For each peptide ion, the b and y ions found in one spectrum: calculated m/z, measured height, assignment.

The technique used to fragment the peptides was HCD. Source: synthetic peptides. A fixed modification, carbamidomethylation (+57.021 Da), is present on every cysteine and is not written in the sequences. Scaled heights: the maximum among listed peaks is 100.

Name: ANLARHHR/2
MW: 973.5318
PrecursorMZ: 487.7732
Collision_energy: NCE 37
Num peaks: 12
175.12 100 y1
186.09 51 b2
299.17 19 b3
312.18 19 y2
370.21 7 b4
395.23 3 y6(2+)
400.72 1 b7(2+)
449.24 35 y3
526.31 27 b5
663.37 26 b6
676.38 2 y5
800.43 24 b7

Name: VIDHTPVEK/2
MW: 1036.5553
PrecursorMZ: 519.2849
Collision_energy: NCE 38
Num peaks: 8
147.11 95 y1
213.16 17 b2
276.16 26 y2
355.70 20 y6(2+)
472.28 100 y4
566.29 28 b5
573.32 28 y5
825.41 31 y7

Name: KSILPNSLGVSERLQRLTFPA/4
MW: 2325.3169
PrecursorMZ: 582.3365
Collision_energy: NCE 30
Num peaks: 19
187.11 7 y2
327.20 1 b6(2+)
329.22 2 b3
370.72 5 b7(2+)
442.30 10 b4
539.36 2 b5
551.33 1 y9(2+)
615.85 2 y10(2+)
629.01 2 y17(3+)
653.40 6 b6
659.37 15 y11(2+)
708.90 9 y12(2+)
714.08 7 b19(3+)
737.41 100 y13(2+)
740.43 16 b7
793.95 9 y14(2+)
837.47 8 y15(2+)
894.49 2 y16(2+)
910.54 2 b9

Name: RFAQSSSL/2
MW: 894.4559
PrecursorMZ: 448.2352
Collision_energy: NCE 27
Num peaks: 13
132.10 55 y1
219.13 76 y2
252.14 16 b4(2+)
295.66 7 b5(2+)
304.18 3 b2
306.17 5 y3
375.21 9 b3
393.20 2 y4
503.27 47 b4
521.26 1 y5
590.30 50 b5
677.34 96 b6
764.37 100 b7

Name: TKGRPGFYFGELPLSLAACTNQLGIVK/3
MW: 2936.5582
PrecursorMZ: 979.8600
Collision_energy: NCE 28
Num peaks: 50
147.11 17 y1
230.15 5 b2
246.18 28 y2
299.18 2 b6(2+)
359.27 7 y3
416.29 33 y4
443.27 9 b4
516.78 7 y9(2+)
527.78 5 b9(2+)
529.37 14 y5
556.29 5 b10(2+)
620.81 48 b11(2+)
657.43 7 y6
677.35 84 b12(2+)
687.87 2 y13(2+)
725.88 33 b13(2+)
744.42 3 b7
771.47 19 y7
782.42 36 b14(2+)
792.94 41 y15(2+)
825.94 38 b15(2+)
849.48 5 y16(2+)
872.52 34 y8
882.48 40 b16(2+)
907.48 9 b8
918.00 62 b17(2+)
953.51 28 b18(2+)
1032.55 78 y9
1033.53 40 b19(2+)
1054.55 9 b9
1084.05 3 b20(2+)
1103.59 100 y10
1111.57 3 b10
1141.08 2 b21(2+)
1174.62 97 y11
1205.10 7 b22(2+)
1240.61 41 b11
1261.65 5 b23(2+)
1287.71 29 y12
1290.16 5 b24(2+)
1346.70 5 b25(2+)
1353.69 67 b12
1354.72 50 y25(2+)
1374.74 40 y13
1487.83 9 y14
1563.83 3 b14
1584.88 40 y15
1650.86 3 b15
1697.96 2 y16
1763.95 2 b16

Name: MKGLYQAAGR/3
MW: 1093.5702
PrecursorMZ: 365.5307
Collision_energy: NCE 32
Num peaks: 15
175.12 72 y1
232.14 31 y2
260.14 7 b2
297.16 2 b5(2+)
303.18 65 y3
317.16 8 b3
374.21 100 y4
430.25 11 b4
482.27 3 y9(2+)
502.27 14 y5
593.31 4 b5
665.34 4 y6
721.37 2 b6
778.42 1 y7
835.44 4 y8

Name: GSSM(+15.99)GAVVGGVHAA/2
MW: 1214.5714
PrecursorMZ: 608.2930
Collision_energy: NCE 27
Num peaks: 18
145.06 3 b2
161.09 10 y2
298.15 29 y3
379.13 9 b4
436.15 4 b5
454.24 13 y5
492.75 22 y11(2+)
507.19 15 b6
511.26 95 y6
536.27 23 y12(2+)
579.78 4 y13(2+)
606.26 17 b7
610.33 100 y7
705.32 15 b8
709.40 71 y8
780.44 24 y9
837.46 76 y10
984.49 7 y11

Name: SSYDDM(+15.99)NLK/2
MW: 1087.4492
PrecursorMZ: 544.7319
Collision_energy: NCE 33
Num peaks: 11
147.11 12 y1
175.07 34 b2
260.20 6 y2
374.24 11 y3
453.16 1 b4
457.70 13 y7(2+)
521.28 14 y4
636.30 38 y5
751.33 100 y6
914.39 44 y7
1001.42 5 y8

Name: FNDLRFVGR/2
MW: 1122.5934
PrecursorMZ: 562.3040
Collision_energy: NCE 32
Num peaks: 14
175.12 16 y1
232.14 5 y2
262.12 6 b2
317.69 2 y5(2+)
331.21 5 y3
374.23 100 y6(2+)
377.15 6 b3
431.75 5 y7(2+)
478.28 16 y4
488.77 3 y8(2+)
646.33 4 b5
793.40 2 b6
892.47 3 b7
949.49 10 b8

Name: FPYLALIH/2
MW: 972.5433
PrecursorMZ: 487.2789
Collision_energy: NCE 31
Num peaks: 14
156.08 100 y1
245.13 20 b2
269.16 29 y2
365.22 1 y6(2+)
382.24 11 y3
408.19 8 b3
413.74 90 y7(2+)
453.28 33 y4
521.28 3 b4
566.37 48 y5
592.31 3 b5
705.40 4 b6
729.43 47 y6
826.48 11 y7

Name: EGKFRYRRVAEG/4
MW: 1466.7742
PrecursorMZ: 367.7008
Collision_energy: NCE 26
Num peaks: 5
187.07 20 b2
385.21 50 y9(3+)
421.91 10 b10(3+)
427.91 20 y10(3+)
446.92 100 y11(3+)

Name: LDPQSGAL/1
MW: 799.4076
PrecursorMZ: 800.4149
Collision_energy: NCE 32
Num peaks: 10
203.14 2 y2
229.12 2 b2
347.19 3 y4
454.23 6 b4
475.25 7 y5
541.26 9 b5
572.30 100 y6
598.28 8 b6
669.32 17 b7
687.33 5 y7